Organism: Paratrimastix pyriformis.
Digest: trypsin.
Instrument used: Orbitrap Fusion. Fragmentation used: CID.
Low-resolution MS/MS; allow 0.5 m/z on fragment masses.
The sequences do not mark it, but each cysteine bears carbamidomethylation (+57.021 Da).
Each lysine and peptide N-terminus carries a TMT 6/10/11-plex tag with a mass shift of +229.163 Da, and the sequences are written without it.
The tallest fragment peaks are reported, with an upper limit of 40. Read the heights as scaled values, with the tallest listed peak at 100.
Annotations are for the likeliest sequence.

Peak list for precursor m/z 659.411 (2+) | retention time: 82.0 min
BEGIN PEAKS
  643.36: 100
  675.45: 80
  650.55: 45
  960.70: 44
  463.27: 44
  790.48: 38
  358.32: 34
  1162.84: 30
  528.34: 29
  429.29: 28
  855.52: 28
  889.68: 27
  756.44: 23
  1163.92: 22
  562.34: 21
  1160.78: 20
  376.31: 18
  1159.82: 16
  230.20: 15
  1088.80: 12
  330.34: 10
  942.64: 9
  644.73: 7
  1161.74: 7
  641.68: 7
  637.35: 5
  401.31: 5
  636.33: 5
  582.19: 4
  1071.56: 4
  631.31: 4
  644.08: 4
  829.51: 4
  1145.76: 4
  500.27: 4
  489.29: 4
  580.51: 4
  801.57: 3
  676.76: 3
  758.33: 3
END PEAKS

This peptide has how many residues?
The peptide is 8 residues long.

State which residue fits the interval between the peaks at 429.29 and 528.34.
It works out to 99.05, which fits valine (V) (residue mass 99.07).

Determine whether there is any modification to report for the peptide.
No modification to report.

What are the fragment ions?
m/z 376.31: y1 +K
m/z 463.27: y2 +S
m/z 562.34: y3 +V
m/z 675.45: y4 +L
m/z 790.48: y5 +D
m/z 889.68: y6 +V
m/z 960.70: y7 +A
m/z 429.29: b2 +QA
m/z 528.34: b3 +V
m/z 643.36: b4 +D
m/z 756.44: b5 +L
m/z 855.52: b6 +V
m/z 330.34: a1
m/z 401.31: a2
m/z 500.27: a3
m/z 358.32: b1 or y1-H2O
m/z 942.64: b7 or y7-H2O
m/z 650.55: precursor-H2O^2+

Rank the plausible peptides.
QAVDLVSK (near certain)

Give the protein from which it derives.
Glycogen synthase kinase-3 beta (PAPYR_8683, A0ABQ8UA18), residues 328 to 335.

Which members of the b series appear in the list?
b2, b3, b4, b5 and b6.